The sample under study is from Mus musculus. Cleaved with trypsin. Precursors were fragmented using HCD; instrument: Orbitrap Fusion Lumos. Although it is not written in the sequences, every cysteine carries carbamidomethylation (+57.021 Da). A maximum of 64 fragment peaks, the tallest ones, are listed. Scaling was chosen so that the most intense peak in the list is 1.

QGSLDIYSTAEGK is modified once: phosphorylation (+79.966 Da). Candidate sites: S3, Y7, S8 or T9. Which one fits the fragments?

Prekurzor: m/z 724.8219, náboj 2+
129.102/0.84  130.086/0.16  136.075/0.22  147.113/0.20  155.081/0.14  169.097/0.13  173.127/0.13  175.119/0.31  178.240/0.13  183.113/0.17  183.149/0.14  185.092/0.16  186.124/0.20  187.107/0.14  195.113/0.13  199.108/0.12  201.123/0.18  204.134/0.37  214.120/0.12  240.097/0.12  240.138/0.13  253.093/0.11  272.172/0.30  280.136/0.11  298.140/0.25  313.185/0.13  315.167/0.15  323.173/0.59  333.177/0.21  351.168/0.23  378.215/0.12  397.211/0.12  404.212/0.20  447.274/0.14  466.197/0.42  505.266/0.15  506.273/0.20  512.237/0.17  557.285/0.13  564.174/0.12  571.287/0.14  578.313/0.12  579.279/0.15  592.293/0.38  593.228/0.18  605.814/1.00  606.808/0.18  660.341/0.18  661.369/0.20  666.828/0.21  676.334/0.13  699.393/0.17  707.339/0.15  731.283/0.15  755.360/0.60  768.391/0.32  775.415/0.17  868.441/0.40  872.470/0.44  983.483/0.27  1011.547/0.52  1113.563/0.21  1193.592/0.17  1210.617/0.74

So it is S3: QGS(ph)LDIYSTAEGK. S3 accounts for y7 at 755.360, y8 at 868.441 and y9 at 983.483, which Y7 cannot do. Placement on S3 fits y6 at 592.293, y7 at 755.360 and y8 at 868.441; placement on S8 does not. Modification at S3 explains y6 at 592.293, y7 at 755.360 and y8 at 868.441; modification at T9 does not.

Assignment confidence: very strong
Ions assigned:
ion	m/z
y1-H2O	129.102
y1-NH3	130.086
immonium Y	136.075
y1	147.113
y2-H2O	186.124
y2-NH3	187.107
y2	204.134
y3-H2O	315.167
y3	333.177
y4	404.212
y5	505.266
b5-NH3	564.174
y6	592.293
y7	755.360
y8	868.441
y9	983.483